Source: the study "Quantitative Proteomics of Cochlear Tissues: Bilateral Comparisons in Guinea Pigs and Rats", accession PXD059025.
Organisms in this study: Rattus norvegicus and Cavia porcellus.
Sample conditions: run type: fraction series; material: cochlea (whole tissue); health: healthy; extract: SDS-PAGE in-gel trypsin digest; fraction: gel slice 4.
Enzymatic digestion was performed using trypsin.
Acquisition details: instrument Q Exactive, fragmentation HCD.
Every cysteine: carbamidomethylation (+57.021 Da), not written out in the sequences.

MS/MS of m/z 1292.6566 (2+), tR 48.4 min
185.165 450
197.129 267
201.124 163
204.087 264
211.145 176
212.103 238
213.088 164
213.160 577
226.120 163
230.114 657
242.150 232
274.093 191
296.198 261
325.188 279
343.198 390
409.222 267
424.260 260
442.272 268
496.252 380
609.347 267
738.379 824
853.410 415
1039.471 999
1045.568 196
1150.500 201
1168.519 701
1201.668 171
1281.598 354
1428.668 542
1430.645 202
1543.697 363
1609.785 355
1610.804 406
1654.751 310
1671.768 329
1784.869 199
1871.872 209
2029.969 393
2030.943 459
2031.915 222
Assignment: VLTQIGTSIQDFIEGEDELSSFR
Reliability: very high, 99%
Modified residues: none
Chemical formula: C113H178N28O41
Calculated mass: 2583.2704 Da
Precursor error: +10.9 ppm
Intensity explained: 76%
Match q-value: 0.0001
Protein: Periostin (POSTN, H0UVP7)
Neutral mass: 2583.299 Da
Stretches of unproven order: V1-L2, T3-Q4, G6-T7, G15-E16, S21-R23
Fragment matches: 185.165 = a2; 201.124 = internal SI; 212.103 = internal TQ-H2O; 213.160 = b2; 230.114 = internal TQ; 242.150 = internal QI; 296.198 = b3-H2O; 325.188 = internal LTQ-H2O; 343.198 = internal LTQ; 409.222 = y3; 424.260 = b4-H2O; 442.272 = b4; 496.252 = y4; 609.347 = y5; 738.379 = y6; 853.410 = y7; 1039.471 = y9; 1150.500 = y10-H2O; 1168.519 = y10; 1281.598 = y11; 1428.668 = y12; 1543.697 = y13; 1654.751 = y14-NH3; 1671.768 = y14; 1784.869 = y15; 1871.872 = y16; 2029.969 = y18